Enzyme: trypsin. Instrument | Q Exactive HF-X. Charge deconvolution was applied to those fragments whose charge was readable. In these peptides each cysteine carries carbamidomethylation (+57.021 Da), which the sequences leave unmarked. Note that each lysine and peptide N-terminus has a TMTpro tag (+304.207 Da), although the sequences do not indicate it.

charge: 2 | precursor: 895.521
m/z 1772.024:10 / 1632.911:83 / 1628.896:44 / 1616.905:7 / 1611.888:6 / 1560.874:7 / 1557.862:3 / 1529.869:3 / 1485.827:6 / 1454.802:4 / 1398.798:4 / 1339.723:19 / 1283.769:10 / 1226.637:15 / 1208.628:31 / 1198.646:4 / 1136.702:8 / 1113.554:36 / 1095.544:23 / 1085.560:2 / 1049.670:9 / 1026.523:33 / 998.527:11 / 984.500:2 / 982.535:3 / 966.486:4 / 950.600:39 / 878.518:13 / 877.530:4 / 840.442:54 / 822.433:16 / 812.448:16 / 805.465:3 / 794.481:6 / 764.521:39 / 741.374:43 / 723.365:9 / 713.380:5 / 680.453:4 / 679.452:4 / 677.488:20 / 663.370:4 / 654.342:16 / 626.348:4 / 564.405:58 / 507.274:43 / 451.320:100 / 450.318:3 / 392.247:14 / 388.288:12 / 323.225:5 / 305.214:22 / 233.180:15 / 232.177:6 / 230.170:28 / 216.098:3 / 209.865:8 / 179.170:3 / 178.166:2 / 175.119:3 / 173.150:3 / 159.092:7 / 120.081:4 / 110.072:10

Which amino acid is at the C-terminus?
It is lysine (K).

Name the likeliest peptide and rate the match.
SDFSVWSILK
Match probability: 99%

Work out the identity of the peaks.
mz,ion
451.32,y1
564.41,y2
677.49,y3
764.52,y4
950.60,y5
1049.67,y6
1136.70,y7
1283.77,y8
1398.80,y9
392.25,b1
507.27,b2
654.34,b3
741.37,b4
840.44,b5
1026.52,b6
1113.55,b7
1226.64,b8
1339.72,b9
723.37,b4-H2O
822.43,b5-H2O
1095.54,b7-H2O
1208.63,b8-H2O
626.35,a3
713.38,a4
812.45,a5
998.53,a6
1085.56,a7
1198.65,a8
120.08,Imm-F
159.09,Imm-W
305.21,whole tag

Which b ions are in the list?
b1, b2, b3, b4, b5, b6, b7, b8 and b9.

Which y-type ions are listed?
y1, y2, y3, y4, y5, y6, y7, y8 and y9.

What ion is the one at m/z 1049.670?
The ion observed at m/z 1049.670 is y6. It represents the last 6 residues (VWSILK), charge 1+.